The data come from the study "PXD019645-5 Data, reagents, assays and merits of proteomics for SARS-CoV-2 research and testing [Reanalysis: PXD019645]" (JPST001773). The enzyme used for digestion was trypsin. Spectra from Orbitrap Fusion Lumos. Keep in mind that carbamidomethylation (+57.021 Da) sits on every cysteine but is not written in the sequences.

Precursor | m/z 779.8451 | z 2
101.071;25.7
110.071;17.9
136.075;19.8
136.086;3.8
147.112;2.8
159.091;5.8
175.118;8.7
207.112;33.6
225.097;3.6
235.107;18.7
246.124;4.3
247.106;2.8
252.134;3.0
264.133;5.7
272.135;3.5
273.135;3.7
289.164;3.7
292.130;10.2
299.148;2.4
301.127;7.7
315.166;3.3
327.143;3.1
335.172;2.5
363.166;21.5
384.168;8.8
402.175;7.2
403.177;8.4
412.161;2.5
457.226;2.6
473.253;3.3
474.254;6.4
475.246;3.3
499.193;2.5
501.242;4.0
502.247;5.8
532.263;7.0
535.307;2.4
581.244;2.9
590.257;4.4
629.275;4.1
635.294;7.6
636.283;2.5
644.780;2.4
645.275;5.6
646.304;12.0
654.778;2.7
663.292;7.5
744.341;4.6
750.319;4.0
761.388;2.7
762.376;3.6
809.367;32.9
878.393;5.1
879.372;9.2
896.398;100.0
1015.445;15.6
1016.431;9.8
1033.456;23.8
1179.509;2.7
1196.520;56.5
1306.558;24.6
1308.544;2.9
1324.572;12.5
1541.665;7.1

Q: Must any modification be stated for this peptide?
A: The answer is no.

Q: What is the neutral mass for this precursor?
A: It comes to 1557.676 Da, via (m/z − 1.00728) × 2.

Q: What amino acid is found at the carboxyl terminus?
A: R (arginine).

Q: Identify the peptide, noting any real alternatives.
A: AYQYHSYNGWNR
Certainty: 99%

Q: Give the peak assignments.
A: 101.07 Imm-Q | 110.07 Imm-H | 136.08 Imm-Y | 159.09 Imm-W | 175.12 y(1)+ | 207.11 a(2)+ | 225.10 internal HS | 235.11 b(2)+ | 264.13 internal YQ-CO | 272.14 y(2)-NH3+ | 273.14 internal YH-CO | 289.16 y(2)+ | 292.13 internal YQ | 301.13 internal YH | 335.17 a(3)+ | 363.17 b(3)+ | 457.23 y(3)-H2O+ | 475.25 y(3)+ | 532.26 y(4)+ | 590.26 y(9)-NH3++ | 629.28 y(5)-NH3+ | 635.29 a(5)+ | 645.28 b(5)-H2O+ | 646.30 y(5)+ | 663.29 b(5)+ | 750.32 b(6)+ | 809.37 y(6)+ | 878.39 y(7)-H2O+ | 879.37 y(7)-NH3+ | 896.40 y(7)+ | 1015.45 y(8)-H2O+ | 1016.43 y(8)-NH3+ | 1033.46 y(8)+ | 1196.52 y(9)+ | 1306.56 y(10)-H2O+ | 1324.57 y(10)+

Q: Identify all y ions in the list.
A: y1, y2, y3, y4, y5, y6, y7, y8, y9 and y10.

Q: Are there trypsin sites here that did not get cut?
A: Missed sites: 0.

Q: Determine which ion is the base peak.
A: Identity of m/z 896.398: y(7)+ - the last 7 residues (SYNGWNR), charge 1+.